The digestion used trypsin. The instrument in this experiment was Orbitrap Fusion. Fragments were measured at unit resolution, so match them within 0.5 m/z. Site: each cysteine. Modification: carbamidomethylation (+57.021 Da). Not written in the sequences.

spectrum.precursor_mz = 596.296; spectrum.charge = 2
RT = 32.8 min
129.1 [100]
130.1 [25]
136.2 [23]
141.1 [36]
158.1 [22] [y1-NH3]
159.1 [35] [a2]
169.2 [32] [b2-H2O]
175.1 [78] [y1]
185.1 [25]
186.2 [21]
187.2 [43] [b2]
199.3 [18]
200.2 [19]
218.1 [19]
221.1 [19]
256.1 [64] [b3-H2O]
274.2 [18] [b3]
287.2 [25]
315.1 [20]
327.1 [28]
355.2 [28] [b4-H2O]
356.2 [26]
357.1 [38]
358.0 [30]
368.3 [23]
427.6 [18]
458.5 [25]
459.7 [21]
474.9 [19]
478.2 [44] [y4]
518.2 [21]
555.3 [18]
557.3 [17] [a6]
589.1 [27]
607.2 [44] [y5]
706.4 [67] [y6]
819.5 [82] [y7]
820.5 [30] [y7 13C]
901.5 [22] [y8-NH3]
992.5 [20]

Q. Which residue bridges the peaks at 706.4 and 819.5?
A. A residue mass of 113.1, that of leucine or isoleucine (L/I), matches the observed gap of 113.1.

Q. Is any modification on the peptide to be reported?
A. The answer is no.

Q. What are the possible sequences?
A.
1. ADSVLVETSDR (prob. 99%)

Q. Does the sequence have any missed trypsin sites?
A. No, none.